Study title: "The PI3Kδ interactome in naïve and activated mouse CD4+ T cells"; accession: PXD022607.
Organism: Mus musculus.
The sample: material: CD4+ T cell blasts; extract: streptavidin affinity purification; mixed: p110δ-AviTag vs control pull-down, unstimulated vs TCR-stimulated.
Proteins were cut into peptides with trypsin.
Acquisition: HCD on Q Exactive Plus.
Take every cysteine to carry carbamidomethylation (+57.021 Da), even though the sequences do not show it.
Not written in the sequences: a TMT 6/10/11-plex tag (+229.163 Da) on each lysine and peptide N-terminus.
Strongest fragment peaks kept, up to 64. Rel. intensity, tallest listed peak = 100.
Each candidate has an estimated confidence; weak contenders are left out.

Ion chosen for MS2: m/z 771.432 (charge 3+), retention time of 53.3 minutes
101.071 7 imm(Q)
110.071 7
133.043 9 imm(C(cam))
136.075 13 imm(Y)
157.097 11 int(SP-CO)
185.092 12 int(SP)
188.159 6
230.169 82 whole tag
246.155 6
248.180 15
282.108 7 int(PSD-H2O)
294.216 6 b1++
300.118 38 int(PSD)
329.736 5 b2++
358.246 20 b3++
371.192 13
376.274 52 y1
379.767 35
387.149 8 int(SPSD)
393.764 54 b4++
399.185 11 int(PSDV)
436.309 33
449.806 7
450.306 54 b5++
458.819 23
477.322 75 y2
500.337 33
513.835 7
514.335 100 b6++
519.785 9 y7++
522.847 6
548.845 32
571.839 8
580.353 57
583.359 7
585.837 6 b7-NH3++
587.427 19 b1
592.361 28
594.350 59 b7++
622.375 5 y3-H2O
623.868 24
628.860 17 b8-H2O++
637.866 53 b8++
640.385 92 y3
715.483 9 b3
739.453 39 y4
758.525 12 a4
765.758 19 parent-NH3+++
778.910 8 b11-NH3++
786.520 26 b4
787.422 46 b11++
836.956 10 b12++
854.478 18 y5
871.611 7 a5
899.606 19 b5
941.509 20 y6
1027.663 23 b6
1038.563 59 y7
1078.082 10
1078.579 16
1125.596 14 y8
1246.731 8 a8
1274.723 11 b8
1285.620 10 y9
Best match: KAGALQCSPSDVYTK (almost certain)
Formula: C93[13C]12H173N22[15N]3O30S
Calculated mass: 2311.2815 Da
Intensity explained: 76%
Taxon: Mus musculus
Order taken from the database: none